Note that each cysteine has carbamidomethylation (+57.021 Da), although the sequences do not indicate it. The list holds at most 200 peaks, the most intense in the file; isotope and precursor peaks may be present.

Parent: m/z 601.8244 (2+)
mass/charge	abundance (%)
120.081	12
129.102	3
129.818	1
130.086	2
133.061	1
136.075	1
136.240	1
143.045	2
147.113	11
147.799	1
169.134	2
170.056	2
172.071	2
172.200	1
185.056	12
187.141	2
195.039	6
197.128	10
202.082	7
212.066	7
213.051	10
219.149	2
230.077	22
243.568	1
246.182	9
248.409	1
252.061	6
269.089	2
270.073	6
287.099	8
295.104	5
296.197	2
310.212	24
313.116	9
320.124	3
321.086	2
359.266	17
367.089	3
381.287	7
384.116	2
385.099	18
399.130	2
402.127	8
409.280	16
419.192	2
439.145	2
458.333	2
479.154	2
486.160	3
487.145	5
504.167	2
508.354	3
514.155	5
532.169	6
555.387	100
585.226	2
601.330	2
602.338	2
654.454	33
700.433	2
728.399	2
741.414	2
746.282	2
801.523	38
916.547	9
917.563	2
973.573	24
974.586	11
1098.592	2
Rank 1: DNGDFVPVLVK, 0.99
Calculated mass: 1201.6343 Da
Precursor error: -0.0 ppm
Intensity explained: 78%
Backbone bonds with an ion: 9 of 10
Protein match: 10 kDa heat shock protein, mitochondrial (Hsp10, A0A7G9U7K3)
Residues: 56-66
Measured neutral mass: 1201.634 Da
Assignments: y1 = 147.113; y2 = 246.182; y3 = 359.266; y4 = 458.333; y5 = 555.387; y6 = 654.454; y7 = 801.523; y8 = 916.547; y9 = 973.573; b2 = 230.077; b3 = 287.099; b4 = 402.127; y1-H2O = 129.102; y1-NH3 = 130.086; b2-H2O = 212.066; b2-NH3 = 213.051; b3-H2O = 269.089; b3-NH3 = 270.073; b4-H2O = 384.116; b4-NH3 = 385.099; b5-NH3 = 532.169; a2 = 202.082; int(VP-CO) = 169.134; int(NG) = 172.071; int(VP) = 197.128; int(VPV) = 296.197; int(PVL) = 310.212; int(GDF) = 320.124; int(VPVL) = 409.280; int(GDFV) = 419.192; imm. F = 120.081

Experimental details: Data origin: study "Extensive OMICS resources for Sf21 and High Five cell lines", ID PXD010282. The study covers Spodoptera frugiperda and Trichoplusia ni. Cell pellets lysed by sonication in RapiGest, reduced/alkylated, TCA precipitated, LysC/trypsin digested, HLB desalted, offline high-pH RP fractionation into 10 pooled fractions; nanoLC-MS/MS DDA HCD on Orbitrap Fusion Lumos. Digested with trypsin. These are deconvoluted peaks, so an ion of higher charge, the precursor included, can appear at its 1+ m/z.